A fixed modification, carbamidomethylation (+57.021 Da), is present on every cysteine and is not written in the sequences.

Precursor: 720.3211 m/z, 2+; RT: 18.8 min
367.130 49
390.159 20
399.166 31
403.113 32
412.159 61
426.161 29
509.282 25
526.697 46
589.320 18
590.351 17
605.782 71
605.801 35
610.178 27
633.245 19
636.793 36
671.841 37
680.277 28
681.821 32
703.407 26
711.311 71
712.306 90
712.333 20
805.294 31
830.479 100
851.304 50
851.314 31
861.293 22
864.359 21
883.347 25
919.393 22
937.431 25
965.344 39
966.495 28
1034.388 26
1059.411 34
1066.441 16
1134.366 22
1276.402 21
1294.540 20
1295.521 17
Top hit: DNHY[Phospho]QINSIQK, 99%
Elemental formula: C58H91N18O23P; Theoretical neutral mass: 1438.6242 Da; Mass error: +2.4 ppm; Neutral mass: 1438.628 Da
Assigned peaks: 367.13: b3+, 426.16: b6++, 526.70: b8++, 589.32: y5+, 605.78: y9++, 711.31: prec-H2O++, 830.48: y7+, 851.30: b6+, 965.34: b7+, 1034.39: b8-H2O+

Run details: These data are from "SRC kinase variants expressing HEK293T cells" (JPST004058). Taxonomy: Homo sapiens. Peptides were produced with trypsin as the protease.